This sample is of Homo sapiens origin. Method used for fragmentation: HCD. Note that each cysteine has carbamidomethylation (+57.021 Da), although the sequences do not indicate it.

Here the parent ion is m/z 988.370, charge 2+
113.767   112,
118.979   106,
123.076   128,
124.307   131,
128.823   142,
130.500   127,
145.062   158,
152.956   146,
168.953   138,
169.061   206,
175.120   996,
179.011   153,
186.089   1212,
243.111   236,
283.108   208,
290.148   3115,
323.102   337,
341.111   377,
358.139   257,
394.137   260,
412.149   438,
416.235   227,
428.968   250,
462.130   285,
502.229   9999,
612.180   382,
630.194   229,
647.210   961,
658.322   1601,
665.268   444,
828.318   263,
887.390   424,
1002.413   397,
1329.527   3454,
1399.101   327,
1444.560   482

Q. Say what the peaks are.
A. {"y1 +R": 175.120, "y2 +D": 290.148, "y4 +PD": 502.229, "y6 +GV": 658.322, "y8 +ND": 887.390, "y9 +D": 1002.413, "y12 +PDD": 1329.527, "y12^2+": 665.268, "y13 +D": 1444.560, "b2 +QG": 186.089, "b6": 647.210, "b2-17": 169.061, "b3-18": 283.108, "int. DACD": 462.130}

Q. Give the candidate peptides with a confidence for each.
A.
1) QGDACDPDDDNDGVPDDR [confident]